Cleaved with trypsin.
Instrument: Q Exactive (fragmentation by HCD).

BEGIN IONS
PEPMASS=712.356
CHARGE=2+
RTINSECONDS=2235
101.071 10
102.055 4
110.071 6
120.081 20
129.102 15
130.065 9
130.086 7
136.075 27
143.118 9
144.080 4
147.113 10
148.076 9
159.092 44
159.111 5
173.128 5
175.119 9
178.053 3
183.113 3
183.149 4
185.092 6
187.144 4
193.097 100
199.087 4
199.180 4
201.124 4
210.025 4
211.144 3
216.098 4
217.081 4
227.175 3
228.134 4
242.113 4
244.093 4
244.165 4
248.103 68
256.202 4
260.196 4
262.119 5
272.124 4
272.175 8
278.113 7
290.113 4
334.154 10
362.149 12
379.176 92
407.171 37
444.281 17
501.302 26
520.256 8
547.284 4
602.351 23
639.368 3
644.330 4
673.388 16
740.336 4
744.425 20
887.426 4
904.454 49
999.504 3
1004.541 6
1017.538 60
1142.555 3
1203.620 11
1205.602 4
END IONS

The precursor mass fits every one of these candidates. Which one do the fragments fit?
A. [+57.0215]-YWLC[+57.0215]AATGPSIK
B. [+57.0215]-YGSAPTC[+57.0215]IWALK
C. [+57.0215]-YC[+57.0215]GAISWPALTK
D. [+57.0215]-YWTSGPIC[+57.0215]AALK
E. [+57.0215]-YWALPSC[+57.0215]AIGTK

Answer: A, [+57.0215]-YWLC[+57.0215]AATGPSIK. Per candidate, the matched b and y ions number 12 for A, 4 for B, 2 for C, 5 for D and 4 for E.

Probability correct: 0.85
Assignments:
* 147.113 = y1
* 260.196 = y2
* 444.281 = y4
* 501.302 = y5
* 602.351 = y6
* 673.388 = y7
* 744.425 = y8
* 904.454 = y9
* 1017.538 = y10
* 1203.620 = y11
* 407.171 = b2
* 520.256 = b3
* 129.102 = y1-18
* 130.086 = y1-17
* 887.426 = y9-17
* 193.097 = a1
* 379.176 = a2
* 173.128 = internal SI-28
* 183.113 = internal SI-18
* 185.092 = internal PS
* 201.124 = internal SI
* 242.113 = internal GPS
* 136.075 = Imm-Y
* 159.092 = Imm-W